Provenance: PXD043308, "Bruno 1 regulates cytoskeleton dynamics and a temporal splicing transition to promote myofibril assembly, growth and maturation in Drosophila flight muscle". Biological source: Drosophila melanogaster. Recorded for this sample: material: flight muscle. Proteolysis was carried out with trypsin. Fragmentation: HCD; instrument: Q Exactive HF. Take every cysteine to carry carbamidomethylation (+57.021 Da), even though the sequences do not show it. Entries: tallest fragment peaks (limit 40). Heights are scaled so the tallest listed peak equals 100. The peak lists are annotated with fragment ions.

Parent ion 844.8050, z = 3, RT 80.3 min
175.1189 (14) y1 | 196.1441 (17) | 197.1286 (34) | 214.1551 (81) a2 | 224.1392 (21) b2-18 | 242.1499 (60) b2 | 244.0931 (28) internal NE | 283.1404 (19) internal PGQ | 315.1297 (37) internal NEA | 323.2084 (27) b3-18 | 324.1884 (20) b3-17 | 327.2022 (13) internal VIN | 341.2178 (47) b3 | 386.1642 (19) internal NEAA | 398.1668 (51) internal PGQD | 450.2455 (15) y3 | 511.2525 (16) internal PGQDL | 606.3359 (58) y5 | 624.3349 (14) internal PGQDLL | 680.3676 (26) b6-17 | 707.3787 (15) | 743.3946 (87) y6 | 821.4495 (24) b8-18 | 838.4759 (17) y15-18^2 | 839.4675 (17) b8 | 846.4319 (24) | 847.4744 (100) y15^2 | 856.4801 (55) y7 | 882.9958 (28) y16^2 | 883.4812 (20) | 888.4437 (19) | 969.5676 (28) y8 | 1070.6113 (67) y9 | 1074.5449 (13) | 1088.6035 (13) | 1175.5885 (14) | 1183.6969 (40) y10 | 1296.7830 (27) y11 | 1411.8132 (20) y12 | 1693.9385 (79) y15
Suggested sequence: QIVINEAAPGQDLLTLLHGVQFR - secure
Molecular formula: C114H186N32O33
Theoretical neutral mass: 2531.3860 Da
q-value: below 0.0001
Protein match: Terribly reduced optic lobes, isoform BD (trol, A0ACD4DAU3)
Residues: 1713-1735
Stretches of unproven order: Q1-I2, I4-A7, P9-Q11, G19-V20, Q21-F22